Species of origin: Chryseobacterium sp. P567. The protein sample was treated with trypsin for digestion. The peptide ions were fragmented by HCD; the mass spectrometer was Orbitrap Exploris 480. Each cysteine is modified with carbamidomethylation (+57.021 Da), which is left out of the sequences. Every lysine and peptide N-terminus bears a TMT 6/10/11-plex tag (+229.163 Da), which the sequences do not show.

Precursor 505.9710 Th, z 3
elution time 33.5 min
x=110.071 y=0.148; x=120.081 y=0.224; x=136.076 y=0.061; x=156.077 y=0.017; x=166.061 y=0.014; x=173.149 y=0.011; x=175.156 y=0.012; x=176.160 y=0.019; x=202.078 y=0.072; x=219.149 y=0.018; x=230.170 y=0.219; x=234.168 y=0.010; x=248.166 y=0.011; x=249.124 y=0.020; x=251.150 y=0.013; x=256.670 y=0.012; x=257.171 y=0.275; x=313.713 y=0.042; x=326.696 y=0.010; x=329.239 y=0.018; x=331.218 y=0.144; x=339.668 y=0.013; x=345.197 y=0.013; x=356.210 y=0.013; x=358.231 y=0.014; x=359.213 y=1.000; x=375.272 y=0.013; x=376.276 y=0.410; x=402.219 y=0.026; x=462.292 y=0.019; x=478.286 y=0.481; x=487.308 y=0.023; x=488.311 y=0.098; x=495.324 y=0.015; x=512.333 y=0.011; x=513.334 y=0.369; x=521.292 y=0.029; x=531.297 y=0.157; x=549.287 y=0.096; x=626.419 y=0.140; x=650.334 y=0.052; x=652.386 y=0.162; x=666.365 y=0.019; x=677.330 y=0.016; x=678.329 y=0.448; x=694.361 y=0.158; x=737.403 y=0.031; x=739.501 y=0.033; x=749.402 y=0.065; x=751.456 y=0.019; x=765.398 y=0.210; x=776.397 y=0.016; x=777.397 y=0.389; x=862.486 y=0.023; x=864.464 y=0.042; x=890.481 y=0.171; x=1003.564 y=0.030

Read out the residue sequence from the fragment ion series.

Neutral precursor mass: 1514.891 Da, from m/z 505.9710 at charge 3+.

With water plus a proton (19.018) as the starting point, the y ladder from the C-terminus reads:
y1 376.276: +357.258 = K(+229.16)
y2 513.334: +137.058 = H
y3 626.419: +113.085 = L/I
y4 739.501: +113.082 = L/I
Mass difference, last y ion to MH+: 776.40 = an open gap

Reading the b ions from the N-terminus, with a proton (1.007) as the start:
b1 345.197: +344.190 = perhaps D, after taking off the terminal +229.16
b2 402.219: +57.022 = G
b3 549.287: +147.068 = F
b4 678.329: +129.042 = E
b5 777.397: +99.068 = V
b6 890.481: +113.084 = L/I
b7 1003.564: +113.083 = L/I
How far from the last b ion to MH+ minus water? 494.32 = maybe H + K(+229.16); order not shown

What the steps support is [gap 344.190]GFEVLLHK; they leave the rest open. Leu and Ile weigh the same, so both are written L.

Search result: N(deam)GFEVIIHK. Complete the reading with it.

344.190: (tmt)-N(deam), 344.190 by calculation
The peptide's calculated mass is 1514.886 Da.

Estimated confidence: 99%
Fragment annotation: 376.276 y1, 513.334 y2, 257.171 y2(2+), 626.419 y3, 313.713 y3(2+), 739.501 y4, 345.197 b1, 402.219 b2, 549.287 b3, 678.329 b4, 777.397 b5, 890.481 b6, 1003.564 b7, 495.324 y2-H2O, 521.292 a3, 650.334 a4, 749.402 a5, 862.486 a6, 251.150 internal IH, 110.071 immonium H, 120.081 immonium F, 230.170 intact tag